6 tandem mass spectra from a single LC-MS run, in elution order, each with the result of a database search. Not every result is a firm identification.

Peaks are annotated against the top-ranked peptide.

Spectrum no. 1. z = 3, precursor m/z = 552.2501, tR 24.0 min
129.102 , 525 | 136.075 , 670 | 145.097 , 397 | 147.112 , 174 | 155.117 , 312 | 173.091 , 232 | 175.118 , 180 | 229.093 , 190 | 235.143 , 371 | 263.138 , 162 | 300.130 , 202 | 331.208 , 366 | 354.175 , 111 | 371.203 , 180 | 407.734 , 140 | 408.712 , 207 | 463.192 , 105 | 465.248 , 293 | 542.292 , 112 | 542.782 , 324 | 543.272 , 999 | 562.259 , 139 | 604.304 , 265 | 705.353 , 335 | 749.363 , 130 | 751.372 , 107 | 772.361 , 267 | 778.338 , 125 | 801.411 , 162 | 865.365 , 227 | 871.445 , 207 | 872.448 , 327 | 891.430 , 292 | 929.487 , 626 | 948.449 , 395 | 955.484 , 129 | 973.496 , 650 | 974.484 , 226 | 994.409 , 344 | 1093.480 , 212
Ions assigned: y(1) = 147.112, y(3) = 371.203, y(6) = 778.338, y(7) = 865.365, y(8) = 994.409, y(9) = 1093.480, b(2) = 263.138, b(5) = 562.259, y(1)-H2O = 129.102, y(3)-NH3 = 354.175, b(7)-H2O = 772.361, a(2) = 235.143, internal NNA = 300.130, internal YNNA = 463.192, immonium Y = 136.075
First choice: VYNNAVESYEDHSK - almost certain
Precursor error: +0.8 ppm

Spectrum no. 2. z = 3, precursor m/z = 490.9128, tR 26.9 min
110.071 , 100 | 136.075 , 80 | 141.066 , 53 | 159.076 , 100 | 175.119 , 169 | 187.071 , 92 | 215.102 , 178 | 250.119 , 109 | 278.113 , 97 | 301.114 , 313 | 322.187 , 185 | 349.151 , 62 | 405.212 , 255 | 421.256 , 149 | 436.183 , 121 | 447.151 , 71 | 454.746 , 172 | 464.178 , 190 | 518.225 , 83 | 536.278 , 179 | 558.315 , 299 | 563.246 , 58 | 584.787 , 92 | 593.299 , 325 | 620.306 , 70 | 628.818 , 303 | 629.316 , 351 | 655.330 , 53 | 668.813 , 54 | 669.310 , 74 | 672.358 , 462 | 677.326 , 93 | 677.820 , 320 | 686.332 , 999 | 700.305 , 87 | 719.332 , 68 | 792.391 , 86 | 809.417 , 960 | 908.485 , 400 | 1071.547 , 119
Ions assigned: y(1) = 175.119, y(2) = 322.187, y(3) = 421.256, y(4) = 558.315, y(5) = 672.358, y(6) = 809.417, y(6)^2 = 405.212, y(7) = 908.485, y(7)^2 = 454.746, y(8) = 1071.547, y(8)^2 = 536.278, y(9)^2 = 593.299, y(10)^2 = 628.818, y(11)^2 = 686.332, b(2) = 215.102, b(5) = 563.246, y(5)-NH3 = 655.330, y(6)-NH3 = 792.391, y(9)-NH3^2 = 584.787, y(10)-NH3^2 = 620.306, y(11)-H2O^2 = 677.326, y(11)-NH3^2 = 677.820, internal DA-CO = 159.076, internal DA = 187.071, internal NY-CO = 250.119, internal NY = 278.113, internal DAN = 301.114, internal ANY = 349.151, internal DANY = 464.178, immonium H = 110.071, immonium Y = 136.075, y(10)^2 iso1 = 629.316
First choice: VDANYVHNHVFR - almost certain
Precursor error: +0.1 ppm

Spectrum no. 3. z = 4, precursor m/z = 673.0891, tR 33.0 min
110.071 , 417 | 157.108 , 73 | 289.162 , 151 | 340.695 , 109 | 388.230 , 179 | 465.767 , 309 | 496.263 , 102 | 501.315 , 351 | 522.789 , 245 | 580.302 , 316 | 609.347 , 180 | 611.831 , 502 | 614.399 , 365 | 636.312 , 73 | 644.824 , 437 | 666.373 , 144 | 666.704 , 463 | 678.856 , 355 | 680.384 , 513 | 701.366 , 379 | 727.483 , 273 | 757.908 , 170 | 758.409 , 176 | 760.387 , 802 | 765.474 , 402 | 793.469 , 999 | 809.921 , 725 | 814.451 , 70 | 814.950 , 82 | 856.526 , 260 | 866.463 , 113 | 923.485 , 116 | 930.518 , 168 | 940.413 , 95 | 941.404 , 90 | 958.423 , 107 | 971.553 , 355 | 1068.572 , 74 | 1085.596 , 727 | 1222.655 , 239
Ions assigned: y(12)^2 = 678.856, y(13)^2 = 760.387, y(14)^2 = 809.921, y(15)^2 = 866.463, y(16)^2 = 923.485, b(9) = 958.423, b(9)-H2O = 940.413, b(9)-NH3 = 941.404, immonium H = 110.071
First choice: QLTNDGSQNIVYGQAVHRDEFGIK - about even
Likely also present: RPAGNIAIHNDELILVGGR, 3+, precursor 672.38. Ions: y(3) = 289.162, y(4) = 388.230, b(5) = 496.263, y(5) = 501.315, b(6) = 609.347, y(6) = 614.399, b(7) = 680.384, y(7) = 727.483, b(8) = 793.469, y(8) = 856.526, y(9) = 971.553, y(10) = 1085.596, y(11) = 1222.655

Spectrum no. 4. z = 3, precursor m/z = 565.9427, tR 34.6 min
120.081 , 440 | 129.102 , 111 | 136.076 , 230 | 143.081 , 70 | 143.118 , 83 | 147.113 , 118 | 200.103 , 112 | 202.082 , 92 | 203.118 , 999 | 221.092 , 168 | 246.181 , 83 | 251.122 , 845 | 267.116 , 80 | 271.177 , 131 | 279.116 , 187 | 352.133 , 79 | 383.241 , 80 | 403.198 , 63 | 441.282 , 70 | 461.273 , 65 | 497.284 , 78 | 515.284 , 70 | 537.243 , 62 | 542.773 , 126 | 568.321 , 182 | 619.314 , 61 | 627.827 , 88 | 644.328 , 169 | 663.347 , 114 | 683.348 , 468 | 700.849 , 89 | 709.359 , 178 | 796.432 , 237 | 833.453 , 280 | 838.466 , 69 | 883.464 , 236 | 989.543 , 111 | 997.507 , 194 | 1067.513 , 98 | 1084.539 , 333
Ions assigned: y(1) = 147.113, y(2) = 246.181, y(3) = 383.241, y(4) = 497.284, y(5) = 568.321, y(6) = 683.348, y(7) = 796.432, y(8) = 883.464, y(9) = 997.507, y(10) = 1084.539, y(10)^2 = 542.773, y(12)^2 = 627.827, y(13)^2 = 709.359, b(2) = 279.116, y(1)-H2O = 129.102, y(10)-NH3 = 1067.513, y(12)-NH3^2 = 619.314, y(13)-NH3^2 = 700.849, a(2) = 251.122, internal SN = 202.082, internal YG = 221.092, internal MYG = 352.133, immonium F = 120.081, immonium Y = 136.076
First choice: FMYGLSNSLDANHVK - almost certain
Precursor error: -1.4 ppm

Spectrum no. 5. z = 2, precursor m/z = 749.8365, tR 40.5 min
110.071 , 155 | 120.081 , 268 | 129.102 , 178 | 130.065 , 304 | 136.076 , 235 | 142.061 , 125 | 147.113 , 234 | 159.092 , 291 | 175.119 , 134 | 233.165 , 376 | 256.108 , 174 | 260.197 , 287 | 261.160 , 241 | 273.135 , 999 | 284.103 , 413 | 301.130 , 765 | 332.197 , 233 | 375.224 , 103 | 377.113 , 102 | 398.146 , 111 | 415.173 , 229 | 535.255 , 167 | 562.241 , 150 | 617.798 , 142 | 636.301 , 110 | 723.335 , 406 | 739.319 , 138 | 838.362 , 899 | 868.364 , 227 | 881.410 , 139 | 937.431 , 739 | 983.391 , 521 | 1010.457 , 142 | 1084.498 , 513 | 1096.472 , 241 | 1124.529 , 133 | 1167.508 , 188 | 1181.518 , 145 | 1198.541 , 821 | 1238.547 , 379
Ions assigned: y(1) = 147.113, y(2) = 260.197, y(3) = 375.224, y(4) = 535.255, y(5) = 636.301, y(6) = 723.335, y(7) = 838.362, y(8) = 937.431, y(9) = 1084.498, y(10) = 1198.541, b(2) = 301.130, b(3) = 415.173, b(4) = 562.241, y(1)-H2O = 129.102, y(10)-NH3 = 1181.518, b(2)-NH3 = 284.103, b(3)-NH3 = 398.146, a(2) = 273.135, internal TC[Carbamidomethyl]D = 377.113, immonium F = 120.081, immonium W = 159.092
First choice: NWNFVDSTC[Carbamidomethyl]DLK - almost certain
Precursor error: +1.7 ppm

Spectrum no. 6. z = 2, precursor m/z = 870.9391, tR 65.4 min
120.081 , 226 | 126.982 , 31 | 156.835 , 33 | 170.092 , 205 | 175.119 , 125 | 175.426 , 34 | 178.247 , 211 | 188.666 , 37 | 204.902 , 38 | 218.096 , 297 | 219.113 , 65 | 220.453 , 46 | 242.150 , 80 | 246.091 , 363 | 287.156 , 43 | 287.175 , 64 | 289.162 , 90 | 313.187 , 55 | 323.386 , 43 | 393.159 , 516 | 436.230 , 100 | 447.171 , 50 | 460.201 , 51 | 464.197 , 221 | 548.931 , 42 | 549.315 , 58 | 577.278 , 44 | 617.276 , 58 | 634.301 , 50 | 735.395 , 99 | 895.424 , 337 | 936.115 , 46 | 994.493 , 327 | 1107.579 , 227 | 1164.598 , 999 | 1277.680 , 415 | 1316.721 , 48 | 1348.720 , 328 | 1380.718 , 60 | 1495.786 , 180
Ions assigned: y(1) = 175.119, y(2) = 289.162, y(3) = 436.230, y(4) = 549.315, y(5) = 735.395, y(6) = 895.424, y(7) = 994.493, y(8) = 1107.579, y(9) = 1164.598, y(10) = 1277.680, y(11) = 1348.720, y(12) = 1495.786, b(2) = 246.091, b(3) = 393.159, b(4) = 464.197, b(5) = 577.278, b(6) = 634.301, b(4)-NH3 = 447.171, b(6)-NH3 = 617.276, a(2) = 218.096, internal FA = 219.113, internal ALG = 242.150, internal C[Carbamidomethyl]WL = 460.201, immonium F = 120.081
First choice: NMFALGLVC[Carbamidomethyl]WLFNR - almost certain
Precursor error: -0.2 ppm

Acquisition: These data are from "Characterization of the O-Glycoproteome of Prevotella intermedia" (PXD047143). Organism(s): Prevotella intermedia ATCC 25611 = DSM 20706. The protease used was trypsin. MS instrument: Orbitrap Fusion Lumos.